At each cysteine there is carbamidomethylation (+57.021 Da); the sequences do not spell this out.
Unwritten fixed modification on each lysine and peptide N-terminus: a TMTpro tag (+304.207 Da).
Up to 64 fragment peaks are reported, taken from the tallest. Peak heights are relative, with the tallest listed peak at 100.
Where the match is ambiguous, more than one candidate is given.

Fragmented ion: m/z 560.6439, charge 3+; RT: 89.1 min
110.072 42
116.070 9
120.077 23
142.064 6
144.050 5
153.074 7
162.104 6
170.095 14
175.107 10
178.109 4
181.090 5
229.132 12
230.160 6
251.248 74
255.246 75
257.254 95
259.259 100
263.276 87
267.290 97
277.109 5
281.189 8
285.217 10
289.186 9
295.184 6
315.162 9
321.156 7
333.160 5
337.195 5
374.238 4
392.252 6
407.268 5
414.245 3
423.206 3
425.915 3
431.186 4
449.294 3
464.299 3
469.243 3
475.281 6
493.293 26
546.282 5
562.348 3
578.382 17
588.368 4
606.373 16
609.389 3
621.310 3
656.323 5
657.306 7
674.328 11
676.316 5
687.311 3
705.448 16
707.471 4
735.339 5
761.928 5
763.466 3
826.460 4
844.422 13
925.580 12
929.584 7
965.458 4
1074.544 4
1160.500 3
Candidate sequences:
* STLVMGIQQENR | good, 90%
Modifications: only the fixed ones; Chemical formula: C64[13C]7H123N19[15N]2O23S; Theoretical neutral mass: 1678.8997 Da; Precursor error: +6.1 ppm; Cleavages seen: 6 of 11; Observed mass: 1678.910 Da; Order not shown by the fragments: G6-I7, Q8-R12
Interpreted peaks:
110.072 42 unassigned
116.070 9 unassigned
120.077 23 unassigned
142.064 6 unassigned
144.050 5 unassigned
153.074 7 unassigned
162.104 6 unassigned
170.095 14 unassigned
175.107 10 unassigned
178.109 4 unassigned
181.090 5 unassigned
229.132 12 unassigned
230.160 6 unassigned
251.248 74 unassigned
255.246 75 unassigned
257.254 95 unassigned
259.259 100 unassigned
263.276 87 unassigned
267.290 97 unassigned
277.109 5 unassigned
281.189 8 unassigned
285.217 10 unassigned
289.186 9 unassigned
295.184 6 unassigned
315.162 9 unassigned
321.156 7 unassigned
333.160 5 unassigned
337.195 5 unassigned
374.238 4 unassigned
392.252 6 b1
407.268 5 unassigned
414.245 3 unassigned
423.206 3 unassigned
425.915 3 unassigned
431.186 4 unassigned
449.294 3 unassigned
464.299 3 unassigned
469.243 3 unassigned
475.281 6 b2-H2O
493.293 26 b2
546.282 5 unassigned
562.348 3 unassigned
578.382 17 a3
588.368 4 b3-H2O
606.373 16 b3
609.389 3 unassigned
621.310 3 unassigned
656.323 5 y5-H2O
657.306 7 y5-NH3
674.328 11 y5
676.316 5 unassigned
687.311 3 unassigned
705.448 16 b4
707.471 4 unassigned
735.339 5 unassigned
761.928 5 unassigned
763.466 3 unassigned
826.460 4 unassigned
844.422 13 y7
925.580 12 unassigned
929.584 7 unassigned
965.458 4 unassigned
1074.544 4 y9
1160.500 3 unassigned

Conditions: The sample material stems from Cricetulus griseus. Sample details: run type: fraction series; strain: CHO-K1 GS; material: cells; extract: tryptic peptides, high pH reversed-phase fraction; fraction: fraction 3. The protease here was trypsin. Spectra were acquired on timsTOF Pro.